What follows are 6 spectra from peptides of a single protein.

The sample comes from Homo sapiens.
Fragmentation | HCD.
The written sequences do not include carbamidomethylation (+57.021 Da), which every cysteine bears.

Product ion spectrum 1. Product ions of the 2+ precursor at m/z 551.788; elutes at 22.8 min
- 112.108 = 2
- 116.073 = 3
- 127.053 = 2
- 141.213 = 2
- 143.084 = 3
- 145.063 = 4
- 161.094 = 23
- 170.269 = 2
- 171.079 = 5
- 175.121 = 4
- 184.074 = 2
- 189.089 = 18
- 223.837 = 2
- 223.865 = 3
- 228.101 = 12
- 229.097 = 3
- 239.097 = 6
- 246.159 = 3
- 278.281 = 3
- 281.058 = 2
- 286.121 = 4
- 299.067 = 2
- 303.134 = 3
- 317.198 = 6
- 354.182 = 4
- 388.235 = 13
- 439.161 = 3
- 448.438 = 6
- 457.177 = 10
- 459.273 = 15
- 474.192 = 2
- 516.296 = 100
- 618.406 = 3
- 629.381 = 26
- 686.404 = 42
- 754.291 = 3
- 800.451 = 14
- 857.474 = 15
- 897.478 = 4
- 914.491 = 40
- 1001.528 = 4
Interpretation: TSGGNGLGAAAAR
Posterior probability: 99%
Assigned peaks: 175.12 is y1 +R, 246.16 is y2 +A, 317.20 is y3 +A, 388.24 is y4 +A, 459.27 is y5 +A, 516.30 is y6 +G, 629.38 is y7 +L, 686.40 is y8 +G, 800.45 is y9 +N, 857.47 is y10 +G, 914.49 is y11 +G, 1001.53 is y12 +S, 189.09 is b2 +TS, 303.13 is b4 +GG, 171.08 is b2-H2O, 228.10 is b3-H2O, 457.18 is b6-NH3, 161.09 is a2, 127.05 is int SG-H2O, 143.08 is int AA, 145.06 is int SG, 229.10 is int GGN, 286.12 is int GGNG

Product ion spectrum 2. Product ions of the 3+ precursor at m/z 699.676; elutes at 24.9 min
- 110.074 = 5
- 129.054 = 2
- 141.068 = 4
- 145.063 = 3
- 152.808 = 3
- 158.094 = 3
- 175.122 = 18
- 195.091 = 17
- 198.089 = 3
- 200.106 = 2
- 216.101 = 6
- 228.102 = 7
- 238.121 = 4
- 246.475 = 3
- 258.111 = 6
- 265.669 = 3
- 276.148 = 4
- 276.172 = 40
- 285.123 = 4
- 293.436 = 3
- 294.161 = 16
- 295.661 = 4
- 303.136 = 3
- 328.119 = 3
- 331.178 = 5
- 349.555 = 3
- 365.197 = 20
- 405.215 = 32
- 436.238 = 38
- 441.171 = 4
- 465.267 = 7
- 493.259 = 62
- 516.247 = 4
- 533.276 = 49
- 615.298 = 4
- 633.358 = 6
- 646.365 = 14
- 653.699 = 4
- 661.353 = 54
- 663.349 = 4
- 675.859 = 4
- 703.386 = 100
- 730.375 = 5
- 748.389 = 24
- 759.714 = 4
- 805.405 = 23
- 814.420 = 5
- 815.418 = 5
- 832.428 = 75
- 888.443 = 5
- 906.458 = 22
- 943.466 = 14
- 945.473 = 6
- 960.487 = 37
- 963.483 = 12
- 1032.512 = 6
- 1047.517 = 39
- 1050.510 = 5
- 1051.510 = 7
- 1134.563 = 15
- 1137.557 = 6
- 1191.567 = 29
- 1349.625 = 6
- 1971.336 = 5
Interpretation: HGVAAGPASGTGSSQEGLQETR
Posterior probability: 99%
Assigned peaks: 175.12 is y1 +R, 276.17 is y2 +T, 405.22 is y3 +E, 533.28 is y4 +Q, 646.37 is y5 +L, 703.39 is y6 +G, 832.43 is y7 +E, 960.49 is y8 +Q, 1047.52 is y9 +S, 1134.56 is y10 +S, 1191.57 is y11 +G, 195.09 is b2 +HG, 294.16 is b3 +V, 365.20 is b4 +A, 436.24 is b5 +A, 493.26 is b6 +G, 295.66 is b7²⁺ +P, 661.35 is b8 +A, 331.18 is b8²⁺, 748.39 is b9 +S, 805.41 is b10 +G, 906.46 is b11 +T, 963.48 is b12 +G, 1050.51 is b13 +S, 1137.56 is b14 +S, 158.09 is y1-NH3, 516.25 is y4-NH3, 814.42 is y7-H2O, 943.47 is y8-NH3, 276.15 is b3-H2O, 730.38 is b9-H2O, 888.44 is b11-H2O, 945.47 is b12-H2O, 1032.51 is b13-H2O, 465.27 is a6, 633.36 is a8, 145.06 is int SG, 198.09 is int SQ-H2O, 200.11 is int AAG, 216.10 is int SQ, 258.11 is int QE, 285.12 is int SSQ-H2O, 303.14 is int SSQ, 110.07 is imm H

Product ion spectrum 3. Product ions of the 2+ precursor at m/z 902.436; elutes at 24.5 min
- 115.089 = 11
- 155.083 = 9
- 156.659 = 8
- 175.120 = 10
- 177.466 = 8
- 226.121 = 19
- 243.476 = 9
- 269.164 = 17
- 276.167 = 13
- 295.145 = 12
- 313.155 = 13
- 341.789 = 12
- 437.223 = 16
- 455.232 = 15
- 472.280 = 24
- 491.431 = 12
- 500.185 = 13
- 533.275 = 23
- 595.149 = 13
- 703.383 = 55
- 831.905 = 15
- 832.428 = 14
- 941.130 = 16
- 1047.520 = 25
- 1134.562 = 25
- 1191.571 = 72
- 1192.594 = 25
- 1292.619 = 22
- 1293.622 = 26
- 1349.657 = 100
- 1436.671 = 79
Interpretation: AAGPASGTGSSQEGLQETR
Posterior probability: 99%
Assigned peaks: 175.12 is y1 +R, 276.17 is y2 +T, 533.28 is y4 +QE, 703.38 is y6 +GL, 832.43 is y7 +E, 1047.52 is y9 +SQ, 1134.56 is y10 +S, 1191.57 is y11 +G, 1292.62 is y12 +T, 1349.66 is y13 +G, 1436.67 is y14 +S, 455.23 is b6, 437.22 is b6-H2O, 115.09 is a2, 155.08 is int GP, 226.12 is int AGP, 313.16 is int GPAS, 1293.62 is y12 M+1

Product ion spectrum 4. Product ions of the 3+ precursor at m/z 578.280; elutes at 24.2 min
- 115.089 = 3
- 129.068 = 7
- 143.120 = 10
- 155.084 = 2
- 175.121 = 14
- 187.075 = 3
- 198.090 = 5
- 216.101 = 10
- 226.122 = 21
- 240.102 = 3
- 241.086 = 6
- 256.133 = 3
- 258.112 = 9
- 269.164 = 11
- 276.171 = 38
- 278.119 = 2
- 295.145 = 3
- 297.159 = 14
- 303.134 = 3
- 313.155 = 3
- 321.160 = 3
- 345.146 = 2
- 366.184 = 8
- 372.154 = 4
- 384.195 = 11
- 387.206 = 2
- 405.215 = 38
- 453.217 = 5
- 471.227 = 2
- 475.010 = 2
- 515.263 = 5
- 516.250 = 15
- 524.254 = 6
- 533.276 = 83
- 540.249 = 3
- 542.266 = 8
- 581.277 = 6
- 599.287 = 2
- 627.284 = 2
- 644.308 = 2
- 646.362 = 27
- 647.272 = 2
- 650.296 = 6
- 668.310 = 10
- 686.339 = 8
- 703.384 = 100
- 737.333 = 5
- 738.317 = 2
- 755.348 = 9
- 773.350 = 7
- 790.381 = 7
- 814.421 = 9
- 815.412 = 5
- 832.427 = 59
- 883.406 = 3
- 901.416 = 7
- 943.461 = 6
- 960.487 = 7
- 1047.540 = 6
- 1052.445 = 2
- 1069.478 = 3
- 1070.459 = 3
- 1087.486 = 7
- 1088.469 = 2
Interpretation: AGPASGTGSSQEGLQETR
Posterior probability: 99%
Assigned peaks: 175.12 is y1 +R, 276.17 is y2 +T, 405.22 is y3 +E, 533.28 is y4 +Q, 646.36 is y5 +L, 703.38 is y6 +G, 832.43 is y7 +E, 960.49 is y8 +Q, 129.07 is b2 +AG, 226.12 is b3 +P, 297.16 is b4 +A, 384.20 is b5 +S, 542.27 is b7 +GT, 599.29 is b8 +G, 773.35 is b10 +SS, 901.42 is b11 +Q, 1087.49 is b13 +EG, 387.21 is y3-H2O, 515.26 is y4-H2O, 516.25 is y4-NH3, 814.42 is y7-H2O, 943.46 is y8-NH3, 366.18 is b5-H2O, 524.25 is b7-H2O, 581.28 is b8-H2O, 668.31 is b9-H2O, 755.35 is b10-H2O, 883.41 is b11-H2O, 1069.48 is b13-H2O, 1070.46 is b13-NH3, 269.16 is a4, 155.08 is int GP, 187.08 is int EG, 198.09 is int SQ-H2O, 216.10 is int SQ, 240.10 is int QE-H2O, 256.13 is int PAS, 258.11 is int QE, 303.13 is int SSQ, 313.16 is int GPAS, 345.15 is int SQE, 471.23 is int PASGTG

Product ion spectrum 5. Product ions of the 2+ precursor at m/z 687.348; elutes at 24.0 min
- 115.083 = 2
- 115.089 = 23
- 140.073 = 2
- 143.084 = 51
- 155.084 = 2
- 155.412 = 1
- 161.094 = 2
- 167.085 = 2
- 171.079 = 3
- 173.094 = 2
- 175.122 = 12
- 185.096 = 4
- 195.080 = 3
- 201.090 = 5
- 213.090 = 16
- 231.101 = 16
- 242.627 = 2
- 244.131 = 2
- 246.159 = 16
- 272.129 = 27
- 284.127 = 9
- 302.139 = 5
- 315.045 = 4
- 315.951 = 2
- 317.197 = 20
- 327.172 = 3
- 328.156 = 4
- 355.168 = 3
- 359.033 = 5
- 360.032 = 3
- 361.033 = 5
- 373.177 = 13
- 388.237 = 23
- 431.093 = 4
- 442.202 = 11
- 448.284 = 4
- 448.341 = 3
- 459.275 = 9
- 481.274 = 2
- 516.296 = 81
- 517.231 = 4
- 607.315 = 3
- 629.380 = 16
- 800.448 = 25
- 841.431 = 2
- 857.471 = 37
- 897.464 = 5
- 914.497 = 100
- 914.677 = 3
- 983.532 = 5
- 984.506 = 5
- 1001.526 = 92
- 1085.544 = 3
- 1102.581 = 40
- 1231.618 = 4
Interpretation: AAETSGGNGLGAAAAR
Posterior probability: 99%
Assigned peaks: 175.12 is y1 +R, 246.16 is y2 +A, 317.20 is y3 +A, 388.24 is y4 +A, 459.28 is y5 +A, 516.30 is y6 +G, 629.38 is y7 +L, 800.45 is y9 +NG, 857.47 is y10 +G, 914.50 is y11 +G, 1001.53 is y12 +S, 1102.58 is y13 +T, 1231.62 is y14 +E, 143.08 is b2 +AA, 272.13 is b3 +E, 373.18 is b4 +T, 517.23 is b6 +SG, 897.46 is y11-NH3, 984.51 is y12-NH3, 1085.54 is y13-NH3, 607.32 is y14-H2O²⁺, 355.17 is b4-H2O, 442.20 is b5-H2O, 115.09 is a2, 244.13 is a3, 173.09 is int AE-CO, 201.09 is int AE, 213.09 is int ET-H2O, 231.10 is int ET, 284.13 is int AET-H2O, 302.14 is int AET

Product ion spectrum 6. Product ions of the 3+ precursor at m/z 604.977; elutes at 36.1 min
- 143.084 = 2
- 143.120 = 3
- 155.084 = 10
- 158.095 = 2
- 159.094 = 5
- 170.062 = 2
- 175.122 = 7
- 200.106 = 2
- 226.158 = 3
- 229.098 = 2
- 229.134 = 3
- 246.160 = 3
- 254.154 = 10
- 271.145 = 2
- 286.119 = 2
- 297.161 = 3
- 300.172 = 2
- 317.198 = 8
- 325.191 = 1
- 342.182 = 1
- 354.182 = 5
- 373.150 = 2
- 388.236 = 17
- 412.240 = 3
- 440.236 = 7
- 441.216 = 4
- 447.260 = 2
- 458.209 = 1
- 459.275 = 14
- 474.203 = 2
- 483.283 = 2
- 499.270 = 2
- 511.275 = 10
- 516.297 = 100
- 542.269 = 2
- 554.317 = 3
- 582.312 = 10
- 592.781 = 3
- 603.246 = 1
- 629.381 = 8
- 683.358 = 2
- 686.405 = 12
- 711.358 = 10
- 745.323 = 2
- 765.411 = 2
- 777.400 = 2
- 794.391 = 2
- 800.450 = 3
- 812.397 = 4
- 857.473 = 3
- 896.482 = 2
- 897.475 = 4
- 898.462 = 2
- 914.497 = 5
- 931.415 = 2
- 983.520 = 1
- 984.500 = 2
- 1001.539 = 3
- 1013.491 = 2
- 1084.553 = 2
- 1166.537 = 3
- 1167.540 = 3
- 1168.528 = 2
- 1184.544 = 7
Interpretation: PGVWAAETSGGNGLGAAAAR
Posterior probability: 99%
Assigned peaks: 175.12 is y1 +R, 246.16 is y2 +A, 317.20 is y3 +A, 388.24 is y4 +A, 459.28 is y5 +A, 516.30 is y6 +G, 629.38 is y7 +L, 686.41 is y8 +G, 800.45 is y9 +N, 857.47 is y10 +G, 914.50 is y11 +G, 155.08 is b2 +PG, 254.15 is b3 +V, 440.24 is b4 +W, 511.28 is b5 +A, 582.31 is b6 +A, 711.36 is b7 +E, 1013.49 is b11, 1184.54 is b13 +NG, 158.10 is y1-NH3, 229.13 is y2-NH3, 300.17 is y3-NH3, 499.27 is y6-NH3, 897.48 is y11-NH3, 983.52 is y12-H2O, 984.50 is y12-NH3, 794.39 is b8-H2O, 1166.54 is b13-H2O, 226.16 is a3, 412.24 is a4, 554.32 is a6, 683.36 is a7, 143.08 is int AA, 200.11 is int GAA, 229.10 is int GGN, 271.15 is int GAAA, 286.12 is int GGNG, 342.18 is int GNGL, 458.21 is int WAAE, 159.09 is imm W, 1167.54 is b13-H2O M+1

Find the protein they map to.
Ubiquitin carboxyl-terminal hydrolase MINDY-2 (MINDY2, Q8NBR6).

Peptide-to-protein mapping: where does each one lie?
HGVAAGPASGTGSSQEGLQETR (13-34), AAGPASGTGSSQEGLQETR (16-34), AGPASGTGSSQEGLQETR (17-34), PGVWAAETSGGNGLGAAAAR (41-60), AAETSGGNGLGAAAAR (45-60), TSGGNGLGAAAAR (48-60).

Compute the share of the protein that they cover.
7% of the sequence (42 out of 621 residues).